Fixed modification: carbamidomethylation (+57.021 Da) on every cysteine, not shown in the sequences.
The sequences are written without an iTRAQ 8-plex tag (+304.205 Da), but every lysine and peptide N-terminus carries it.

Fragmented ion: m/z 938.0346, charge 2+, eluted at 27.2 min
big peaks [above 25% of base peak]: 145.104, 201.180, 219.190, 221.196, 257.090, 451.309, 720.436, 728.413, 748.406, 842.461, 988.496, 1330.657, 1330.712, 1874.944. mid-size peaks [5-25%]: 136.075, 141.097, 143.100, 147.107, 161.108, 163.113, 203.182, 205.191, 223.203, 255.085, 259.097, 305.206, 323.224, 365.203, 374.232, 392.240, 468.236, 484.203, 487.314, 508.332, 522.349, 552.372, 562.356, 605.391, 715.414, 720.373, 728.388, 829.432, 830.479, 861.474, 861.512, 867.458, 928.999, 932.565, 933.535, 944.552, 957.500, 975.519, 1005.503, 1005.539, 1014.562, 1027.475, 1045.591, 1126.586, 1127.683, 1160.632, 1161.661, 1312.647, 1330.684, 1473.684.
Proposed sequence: SLGADLAIDYTK 90%
PTMs: only the fixed ones | Monoisotopic mass: 1874.0611 Da | Precursor error: -3.4 ppm | Backbone bonds with an ion: 6 of 11 | Precursor neutral mass: 1874.055 Da | Order not shown by the fragments: L2-G3, A4-D5, A7-D9, T11-K12
Fragment assignments:
* 552.372 = y2
* 1014.562 = y6
* 1127.683 = y7
* 392.240 = b1
* 562.356 = b3
* 748.406 = b5
* 861.512 = b6
* 1160.632 = b9
* 487.314 = b2-H2O
* 136.075 = imm(Y)

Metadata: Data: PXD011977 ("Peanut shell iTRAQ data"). Organism(s): Arachis hypogaea. Sample conditions: run type: fraction series; material: shell; extract: high-pH reversed-phase peptide fraction; itraq channels: mixed treatment conditions. The digesting enzyme was trypsin. The mass spectrometer used for acquisition was TripleTOF 5600.